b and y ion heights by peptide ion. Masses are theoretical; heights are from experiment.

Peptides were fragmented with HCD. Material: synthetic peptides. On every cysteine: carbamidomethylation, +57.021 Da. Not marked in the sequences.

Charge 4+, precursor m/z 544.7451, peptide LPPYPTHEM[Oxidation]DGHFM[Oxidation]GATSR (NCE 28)
175.119 1 y1+
211.144 20 b2+
363.199 2 y3+
393.184 6 y7++
457.520 1 y12+++
461.714 1 y8++
490.224 14 y9++
491.257 8 y5+
503.207 5 y13+++
536.889 3 y14+++
547.738 1 y10++
569.240 76 y15+++
621.255 3 y11++
623.595 17 y16+++
638.293 6 y6+
655.945 100 y17+++
667.954 1 b18+++
685.777 6 y12++
688.296 17 y18+++
754.306 6 y13++
785.361 5 y7+
804.830 5 y14++
853.357 48 y15++
934.888 3 y16++
979.441 1 y9+

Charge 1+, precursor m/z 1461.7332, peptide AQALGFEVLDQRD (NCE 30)
418.204 100 y3+
533.231 3 y4+
717.357 3 b7+
745.384 10 y6+
816.425 4 b8+
1078.516 2 y9+
1328.696 7 b12+

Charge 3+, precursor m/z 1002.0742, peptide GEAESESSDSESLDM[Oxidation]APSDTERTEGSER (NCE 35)
175.119 35 y1+
187.071 42 b2+
258.108 55 b3+
387.151 14 b4+
448.215 45 y4+
474.183 20 b5+
482.228 11 y8++
532.752 44 y9++
577.258 7 y5+
603.226 10 b6+
633.781 7 y11++
678.305 16 y6+
682.308 90 y12++
717.826 36 y13++
791.344 100 y14++
834.406 14 y7+
848.858 28 y15++
905.400 21 y16++
948.916 64 y17++
1013.437 18 y18++
1056.953 48 y19++
1064.497 37 y9+
1114.466 21 y20++
1157.982 40 y21++
1201.498 53 y22++
1266.020 25 y23++

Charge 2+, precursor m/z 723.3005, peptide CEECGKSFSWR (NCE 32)
175.119 27 y1+
290.081 78 b2+
361.198 14 y2+
405.716 4 y6++
419.123 51 b3+
448.230 25 y3+
514.243 30 y8++
578.764 31 y9++
579.154 7 b4+
595.299 28 y4+
636.175 4 b5+
643.285 18 y10++
682.331 100 y5+
764.270 4 b6+
810.426 24 y6+
851.302 4 b7+
867.447 81 y7+
998.371 3 b8+
1027.478 79 y8+
1156.520 69 y9+
1271.482 2 b10+
1285.563 4 y10+

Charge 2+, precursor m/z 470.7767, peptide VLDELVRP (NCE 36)
116.071 4 y1+
213.160 13 b2+
272.172 11 y2+
371.240 10 y3+
484.324 14 y4+
613.367 38 y5+
728.394 100 y6+
841.478 36 y7+

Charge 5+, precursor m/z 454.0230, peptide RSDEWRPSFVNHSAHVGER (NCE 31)
175.119 35 y1+
230.629 10 y4++
298.151 16 y8+++
299.159 16 y5++
304.162 5 y2+
359.167 18 b3+
361.183 100 y3+
378.193 21 y7++
415.699 9 b6++
446.723 28 y8++
447.222 14 y12+++
460.251 46 y4+
479.573 6 y13+++
488.210 18 b4+
503.744 13 y9++
507.741 38 b8++
533.587 7 b13+++
553.279 7 y10++
581.275 59 b9++
597.310 14 y5+
630.810 21 b10++
668.347 16 y6+
670.329 8 y12++
687.831 33 b11++
755.379 22 y7+
835.395 8 b14++